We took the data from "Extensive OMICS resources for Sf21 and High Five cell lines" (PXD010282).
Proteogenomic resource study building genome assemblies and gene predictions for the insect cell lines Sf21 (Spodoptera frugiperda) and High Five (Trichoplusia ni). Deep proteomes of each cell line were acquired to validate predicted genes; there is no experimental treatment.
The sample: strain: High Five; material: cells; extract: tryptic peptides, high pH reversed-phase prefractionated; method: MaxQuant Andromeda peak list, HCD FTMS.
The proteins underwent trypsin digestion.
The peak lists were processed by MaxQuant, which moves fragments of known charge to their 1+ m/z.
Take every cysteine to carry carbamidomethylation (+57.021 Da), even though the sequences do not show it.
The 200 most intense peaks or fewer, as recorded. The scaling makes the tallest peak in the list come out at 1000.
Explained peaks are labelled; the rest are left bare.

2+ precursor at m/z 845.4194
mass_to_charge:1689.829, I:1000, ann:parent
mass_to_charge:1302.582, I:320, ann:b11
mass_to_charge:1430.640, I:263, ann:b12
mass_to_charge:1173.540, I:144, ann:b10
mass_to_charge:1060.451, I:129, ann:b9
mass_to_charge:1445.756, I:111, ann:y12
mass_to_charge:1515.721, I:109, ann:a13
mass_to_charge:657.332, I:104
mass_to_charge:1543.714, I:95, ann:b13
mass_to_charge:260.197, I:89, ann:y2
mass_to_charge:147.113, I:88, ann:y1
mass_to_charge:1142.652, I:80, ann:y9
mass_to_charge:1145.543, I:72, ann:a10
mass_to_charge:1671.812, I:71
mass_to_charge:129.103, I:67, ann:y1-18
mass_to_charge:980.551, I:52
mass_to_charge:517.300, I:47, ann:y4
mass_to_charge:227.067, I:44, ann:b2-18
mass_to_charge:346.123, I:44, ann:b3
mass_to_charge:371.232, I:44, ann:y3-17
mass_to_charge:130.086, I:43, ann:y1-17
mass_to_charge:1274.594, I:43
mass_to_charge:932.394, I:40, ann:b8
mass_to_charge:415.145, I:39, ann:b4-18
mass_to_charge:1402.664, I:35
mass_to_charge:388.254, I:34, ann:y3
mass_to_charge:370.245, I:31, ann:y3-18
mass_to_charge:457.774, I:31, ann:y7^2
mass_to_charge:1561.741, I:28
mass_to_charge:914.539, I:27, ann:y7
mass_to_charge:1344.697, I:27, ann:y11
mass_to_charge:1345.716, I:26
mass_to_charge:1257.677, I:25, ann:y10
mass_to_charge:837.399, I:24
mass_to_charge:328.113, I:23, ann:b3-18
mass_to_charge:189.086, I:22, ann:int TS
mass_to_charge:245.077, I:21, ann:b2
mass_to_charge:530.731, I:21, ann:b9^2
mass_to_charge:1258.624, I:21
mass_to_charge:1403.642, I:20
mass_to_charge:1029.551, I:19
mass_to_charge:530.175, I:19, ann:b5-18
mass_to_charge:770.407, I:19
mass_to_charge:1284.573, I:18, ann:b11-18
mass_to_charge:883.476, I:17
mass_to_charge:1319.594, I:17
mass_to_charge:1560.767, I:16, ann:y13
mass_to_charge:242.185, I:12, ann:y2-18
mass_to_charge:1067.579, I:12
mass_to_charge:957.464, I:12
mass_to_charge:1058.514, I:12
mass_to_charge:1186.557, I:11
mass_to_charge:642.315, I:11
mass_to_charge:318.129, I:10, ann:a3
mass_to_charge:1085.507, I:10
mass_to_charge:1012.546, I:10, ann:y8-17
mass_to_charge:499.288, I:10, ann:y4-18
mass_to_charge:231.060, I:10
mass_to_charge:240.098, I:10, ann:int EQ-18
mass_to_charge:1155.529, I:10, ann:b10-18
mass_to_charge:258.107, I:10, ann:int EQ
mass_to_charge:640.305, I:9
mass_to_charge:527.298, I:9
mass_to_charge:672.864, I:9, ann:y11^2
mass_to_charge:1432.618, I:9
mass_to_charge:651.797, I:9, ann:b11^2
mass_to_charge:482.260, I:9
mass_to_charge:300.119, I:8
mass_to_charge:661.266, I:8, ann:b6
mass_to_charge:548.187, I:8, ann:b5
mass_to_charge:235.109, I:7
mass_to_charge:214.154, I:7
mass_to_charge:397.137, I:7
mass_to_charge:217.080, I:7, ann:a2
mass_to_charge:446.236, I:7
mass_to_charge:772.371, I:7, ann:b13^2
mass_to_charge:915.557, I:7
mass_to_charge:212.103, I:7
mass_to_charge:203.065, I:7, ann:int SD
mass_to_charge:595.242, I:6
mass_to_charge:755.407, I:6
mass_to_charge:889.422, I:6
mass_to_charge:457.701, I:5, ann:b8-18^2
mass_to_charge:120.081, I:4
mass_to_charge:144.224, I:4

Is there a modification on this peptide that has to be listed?
Yes, acetylation on the N-terminus.

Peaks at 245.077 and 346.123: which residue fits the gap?
Gap of 101.046 observed, consistent with residue mass 101.048 for threonine (T).

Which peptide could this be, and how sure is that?
[Acetyl]-SDTSDLDRQIEQLK (99%)